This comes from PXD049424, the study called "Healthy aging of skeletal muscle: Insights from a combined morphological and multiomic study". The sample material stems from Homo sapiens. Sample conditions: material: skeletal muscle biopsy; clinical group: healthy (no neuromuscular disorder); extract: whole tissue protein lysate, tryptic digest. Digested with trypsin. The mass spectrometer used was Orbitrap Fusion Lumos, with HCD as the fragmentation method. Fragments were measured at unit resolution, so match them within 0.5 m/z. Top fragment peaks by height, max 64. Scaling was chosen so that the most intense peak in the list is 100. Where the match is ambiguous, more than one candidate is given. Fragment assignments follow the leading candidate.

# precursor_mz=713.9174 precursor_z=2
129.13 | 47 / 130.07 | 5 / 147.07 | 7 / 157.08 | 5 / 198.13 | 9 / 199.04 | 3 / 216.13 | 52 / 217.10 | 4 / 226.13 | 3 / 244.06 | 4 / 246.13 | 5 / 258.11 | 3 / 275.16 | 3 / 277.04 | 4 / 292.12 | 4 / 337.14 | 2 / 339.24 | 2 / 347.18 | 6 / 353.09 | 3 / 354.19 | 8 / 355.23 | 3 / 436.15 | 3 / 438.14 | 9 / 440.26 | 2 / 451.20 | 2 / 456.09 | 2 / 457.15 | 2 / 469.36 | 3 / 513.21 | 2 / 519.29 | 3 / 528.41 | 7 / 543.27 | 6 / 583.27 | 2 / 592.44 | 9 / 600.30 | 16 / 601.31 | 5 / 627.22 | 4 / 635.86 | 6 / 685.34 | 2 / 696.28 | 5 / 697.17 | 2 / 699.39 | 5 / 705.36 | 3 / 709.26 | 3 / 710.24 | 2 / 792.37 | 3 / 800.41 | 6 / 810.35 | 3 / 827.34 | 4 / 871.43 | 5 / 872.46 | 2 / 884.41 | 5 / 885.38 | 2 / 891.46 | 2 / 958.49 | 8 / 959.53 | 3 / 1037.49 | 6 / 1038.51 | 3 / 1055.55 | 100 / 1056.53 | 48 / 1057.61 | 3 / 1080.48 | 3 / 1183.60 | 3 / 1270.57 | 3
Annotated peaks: 147.07 is y1+; 246.13 is y2+; 347.18 is y3+; 543.27 is y5+; 600.30 is y6+; 699.39 is y7+; 800.41 is y8+; 871.43 is y9+; 958.49 is y10+; 1055.55 is y11+; 1183.60 is y12+; 592.44 is y12++; 635.86 is y13++; 685.34 is y14++; 157.08 is b2+; 244.06 is b3+; 469.36 is b5+; 627.22 is b7+; 827.34 is b9+; 884.41 is b10+; 1080.48 is b12+; 1037.49 is y11-H2O+; 226.13 is b3-H2O+; 354.19 is b4-H2O+; 451.20 is b5-H2O+; 810.35 is b9-NH3+; 129.13 is a2+; 216.13 is a3+; 601.31 is y6+ iso1; 872.46 is y9+ iso1; 885.38 is b10+ iso1; 959.53 is y10+ iso1; 1056.53 is y11+ iso1
Call: GVSKPSATVGPVTVK - high
Elemental formula: C63H111N17O20; Theoretical neutral mass: 1425.8191 Da; Precursor mass error: +0.8 ppm; Order not shown by the fragments: P11-V12